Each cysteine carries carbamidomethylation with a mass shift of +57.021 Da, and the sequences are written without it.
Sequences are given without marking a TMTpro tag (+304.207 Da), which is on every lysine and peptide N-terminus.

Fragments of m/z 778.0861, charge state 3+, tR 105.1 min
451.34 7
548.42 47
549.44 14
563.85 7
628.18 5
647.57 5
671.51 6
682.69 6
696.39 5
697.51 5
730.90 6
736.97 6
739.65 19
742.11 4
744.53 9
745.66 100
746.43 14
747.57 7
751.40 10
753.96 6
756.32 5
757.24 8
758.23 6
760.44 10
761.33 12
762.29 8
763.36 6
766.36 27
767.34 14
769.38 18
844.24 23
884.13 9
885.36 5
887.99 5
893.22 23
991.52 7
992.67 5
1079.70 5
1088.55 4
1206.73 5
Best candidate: ISTASQVSQGTGS(ph)PVPK - 0.80; ISTASQVSQGT(ph)GSPVPK - 0.05
Taxon: Homo sapiens
Assigned peaks for the leading candidate: 745.66 precursor-98(3+), 548.42 y(2), 844.24 b(15)-98(2+), 893.22 b(15)(2+), 549.44 y(2) iso1, 744.53 y(4), 884.13 b(15)-18(2+), 991.52 b(7), 451.34 y(1), 563.85 y(8)(2+), 671.51 y(10)(2+), 1206.73 b(9), 628.18 y(9)(2+), 992.67 b(7) iso1, 647.57 y(3)

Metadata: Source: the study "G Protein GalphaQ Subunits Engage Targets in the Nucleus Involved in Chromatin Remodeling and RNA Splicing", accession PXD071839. The material is from Homo sapiens. Sample details: strain: HEK293A; material: cells; extract: streptavidin pulldown of biotinylated proteins; multiplexed conditions: Galphaq(Q209L)-TurboID, Galphaq(wild type)-TurboID, TurboID-CaaX control. The enzyme used for digestion was trypsin. The measurements used Orbitrap Fusion as the mass spectrometer and CID for fragmentation. Fragments were measured at unit resolution, so match them within 0.5 m/z.